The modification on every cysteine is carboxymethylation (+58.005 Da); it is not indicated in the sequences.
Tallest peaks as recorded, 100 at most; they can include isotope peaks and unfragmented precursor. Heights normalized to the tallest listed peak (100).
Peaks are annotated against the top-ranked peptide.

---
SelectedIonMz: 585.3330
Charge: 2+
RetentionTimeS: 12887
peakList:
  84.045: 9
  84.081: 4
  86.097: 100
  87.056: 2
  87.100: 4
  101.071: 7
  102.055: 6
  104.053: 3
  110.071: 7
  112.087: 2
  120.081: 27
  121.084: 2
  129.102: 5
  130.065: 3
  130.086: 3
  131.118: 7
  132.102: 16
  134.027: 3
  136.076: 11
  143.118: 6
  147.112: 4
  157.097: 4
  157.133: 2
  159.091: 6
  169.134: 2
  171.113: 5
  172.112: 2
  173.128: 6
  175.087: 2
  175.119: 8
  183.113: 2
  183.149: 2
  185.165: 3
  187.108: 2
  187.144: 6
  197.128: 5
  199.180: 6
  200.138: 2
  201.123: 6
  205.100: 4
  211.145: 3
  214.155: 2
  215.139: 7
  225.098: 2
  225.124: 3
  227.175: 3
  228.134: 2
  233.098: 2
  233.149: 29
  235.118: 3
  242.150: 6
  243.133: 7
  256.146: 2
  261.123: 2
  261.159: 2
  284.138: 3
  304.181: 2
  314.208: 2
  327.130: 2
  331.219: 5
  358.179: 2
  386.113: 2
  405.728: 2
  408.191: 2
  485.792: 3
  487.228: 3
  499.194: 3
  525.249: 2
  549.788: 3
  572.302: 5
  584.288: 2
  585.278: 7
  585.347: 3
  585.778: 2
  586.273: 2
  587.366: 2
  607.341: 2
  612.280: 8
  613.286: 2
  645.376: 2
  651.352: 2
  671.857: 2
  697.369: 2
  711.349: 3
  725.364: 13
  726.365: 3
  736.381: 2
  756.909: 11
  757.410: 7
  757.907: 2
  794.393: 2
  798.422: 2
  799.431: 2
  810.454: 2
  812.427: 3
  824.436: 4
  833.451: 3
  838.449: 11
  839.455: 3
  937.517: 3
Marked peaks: 86.097 is immonium L/I, 233.149 is y2, 132.102 is y1, 725.364 is b6, 838.449 is b7, 612.280 is b5, 215.139 is y2-H2O, 110.071 is immonium H, 201.123 is int LS, 199.180 is a2, 173.128 is int LS-CO, 87.100 is immonium L/I 13C, 937.517 is b8, 839.455 is b7 13C, 726.365 is b6 13C, 227.175 is b2, 499.194 is int LSHC, 183.113 is int LS-H2O, 810.454 is a7, 697.369 is a6, 314.208 is b3, 584.288 is a5, 386.113 is int SHC, 225.098 is int SH, 525.249 is int HCLL, 613.286 is b5 13C
Proposed peptide: LLSHCLLVTL
P(correct): 0.99
Modifications: only the fixed ones; Calculated mass: 1168.6526 Da; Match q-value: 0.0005; Neutral mass: 1168.651 Da; Stretches of unproven order: H4-C5

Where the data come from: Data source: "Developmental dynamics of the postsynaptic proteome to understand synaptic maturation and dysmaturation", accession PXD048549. The study covers Callithrix jacchus and Mus musculus. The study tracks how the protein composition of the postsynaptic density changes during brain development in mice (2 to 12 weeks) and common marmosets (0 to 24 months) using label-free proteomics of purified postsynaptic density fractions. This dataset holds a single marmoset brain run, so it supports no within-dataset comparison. The sample: health: normal; time: adult; extract: postsynaptic density fraction. Digestion protease: trypsin. Spectra were acquired by HCD fragmentation; the instrument was Q Exactive HF-X.